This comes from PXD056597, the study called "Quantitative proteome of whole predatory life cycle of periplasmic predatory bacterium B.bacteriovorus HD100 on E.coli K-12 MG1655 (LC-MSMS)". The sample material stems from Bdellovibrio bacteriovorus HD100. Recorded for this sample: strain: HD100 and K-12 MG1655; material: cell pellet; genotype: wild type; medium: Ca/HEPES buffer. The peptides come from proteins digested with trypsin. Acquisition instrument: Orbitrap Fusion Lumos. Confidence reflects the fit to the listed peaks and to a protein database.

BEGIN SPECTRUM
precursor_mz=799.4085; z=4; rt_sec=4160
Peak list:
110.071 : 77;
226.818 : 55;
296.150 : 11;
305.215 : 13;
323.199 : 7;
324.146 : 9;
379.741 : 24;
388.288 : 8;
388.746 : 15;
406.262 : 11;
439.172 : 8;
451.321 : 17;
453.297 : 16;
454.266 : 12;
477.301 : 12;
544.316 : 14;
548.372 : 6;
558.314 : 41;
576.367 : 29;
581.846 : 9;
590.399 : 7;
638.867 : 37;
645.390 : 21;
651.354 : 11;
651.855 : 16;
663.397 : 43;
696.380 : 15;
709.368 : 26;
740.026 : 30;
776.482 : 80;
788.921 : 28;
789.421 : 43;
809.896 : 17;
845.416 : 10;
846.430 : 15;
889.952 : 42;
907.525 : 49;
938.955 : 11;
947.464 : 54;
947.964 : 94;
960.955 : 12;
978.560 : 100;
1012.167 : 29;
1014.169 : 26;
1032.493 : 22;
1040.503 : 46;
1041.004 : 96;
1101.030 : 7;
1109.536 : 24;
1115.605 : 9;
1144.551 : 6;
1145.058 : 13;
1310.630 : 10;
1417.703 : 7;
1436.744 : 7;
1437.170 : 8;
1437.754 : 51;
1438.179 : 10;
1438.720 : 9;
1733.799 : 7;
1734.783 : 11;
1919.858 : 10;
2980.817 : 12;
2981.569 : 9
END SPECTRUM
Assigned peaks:
451.321,y1+
453.297,y5++
581.846,y8++
638.867,y9++
696.380,y10++
788.921,y12++
846.430,y13++
889.952,y14++
947.464,y15++
1040.503,y16++
1144.551,y18++
406.262,b1+
477.301,b2+
576.367,b3+
663.397,b4+
776.482,b5+
907.525,b6+
978.560,b7+
558.314,b8++
651.354,b9++
809.896,b12++
845.416,b13++
590.399,y2-NH3+
938.955,y15-NH3++
645.390,b4-H2O+
548.372,a3+
296.150,int(HW-CO)
324.146,int(HW)
439.172,int(HWD)
110.071,imm H
305.215,whole tag
651.855,b9++ isotope
789.421,y12++ isotope
947.964,y15++ isotope
1041.004,y16++ isotope
1145.058,y18++ isotope
Candidate: [+304.2071]-TAVSLMAHWDSDANDNGAEANLRK[+304.2071]
ID confidence: almost certain
Runners-up: none
Monoisotopic mass: 3193.6072 Da
Error: -0.7 ppm
Source protein: Citrate synthase (citZ, Q6MQB4)